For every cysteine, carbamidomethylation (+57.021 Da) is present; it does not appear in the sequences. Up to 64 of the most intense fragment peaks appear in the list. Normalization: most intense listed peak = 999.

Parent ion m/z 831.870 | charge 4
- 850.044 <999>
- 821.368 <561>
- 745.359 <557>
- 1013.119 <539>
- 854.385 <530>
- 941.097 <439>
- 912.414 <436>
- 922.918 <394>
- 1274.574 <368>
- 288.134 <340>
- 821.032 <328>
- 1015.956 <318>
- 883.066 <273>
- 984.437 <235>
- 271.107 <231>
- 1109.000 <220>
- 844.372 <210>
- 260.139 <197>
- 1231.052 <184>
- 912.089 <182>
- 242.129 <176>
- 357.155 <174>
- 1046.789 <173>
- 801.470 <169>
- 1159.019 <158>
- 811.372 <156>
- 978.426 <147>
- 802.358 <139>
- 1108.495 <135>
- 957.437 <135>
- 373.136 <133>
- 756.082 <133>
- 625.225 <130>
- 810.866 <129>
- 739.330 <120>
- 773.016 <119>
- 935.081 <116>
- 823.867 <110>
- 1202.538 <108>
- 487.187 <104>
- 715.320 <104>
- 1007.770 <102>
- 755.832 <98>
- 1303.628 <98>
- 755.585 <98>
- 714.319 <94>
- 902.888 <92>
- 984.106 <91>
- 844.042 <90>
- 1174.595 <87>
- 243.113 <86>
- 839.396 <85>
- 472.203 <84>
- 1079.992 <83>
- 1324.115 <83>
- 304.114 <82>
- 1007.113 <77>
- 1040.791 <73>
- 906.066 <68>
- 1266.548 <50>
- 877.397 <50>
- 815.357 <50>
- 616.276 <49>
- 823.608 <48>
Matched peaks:
y(8): 745.359
y(10) +PD: 957.437
y(16)(2+): 810.866
y(17)(2+) +S: 854.385
y(18)(2+) +H: 922.918
y(19)(2+) +W: 1015.956
y(20)(2+) +Q: 1079.992
y(21)(2+) +G: 1108.495
y(21)(3+): 739.330
y(22)(2+) +T: 1159.019
y(22)(3+): 773.016
y(23)(2+) +S: 1202.538
y(24)(2+) +G: 1231.052
y(24)(3+): 821.032
y(25)(2+) +S: 1274.574
y(25)(3+): 850.044
y(26)(2+) +V: 1324.115
y(26)(3+): 883.066
y(27)(3+) +S: 912.089
y(28)(3+) +S: 941.097
y(29)(3+) +E: 984.106
y(30)(3+) +S: 1013.119
y(31)(3+) +T: 1046.789
b(2) +WT: 288.134
y(16)-17(2+): 802.358
b(3)-18: 357.155
a(2): 260.139
internal-SES: 304.114
y(16)(2+) M+1: 811.372
y(24)(3+) M+1: 821.368
y(29)(3+) M+1: 984.437
y(21)(2+) M+1: 1109.000
Suggested sequence: WTSESSVSGSTGQWHSESGSFRPDSPGSGNAR
Estimated confidence: secure, 99%
PTMs: none | Calculated mass: 3323.4464 Da | Bond coverage: 18 of 31 | Species: Homo sapiens | Residues whose order the peaks leave open: E17-R22, P23-D24, S25-R32

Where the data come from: This one is from Homo sapiens. Experimental condition: material: peripheral blood mononuclear cell nuclear extract; treatment: none (nuclear proteome); extract: nuclear extract, FASP digest; method: label-free, SAX fractionation; fraction: SAX pH 6. Fragmented by HCD.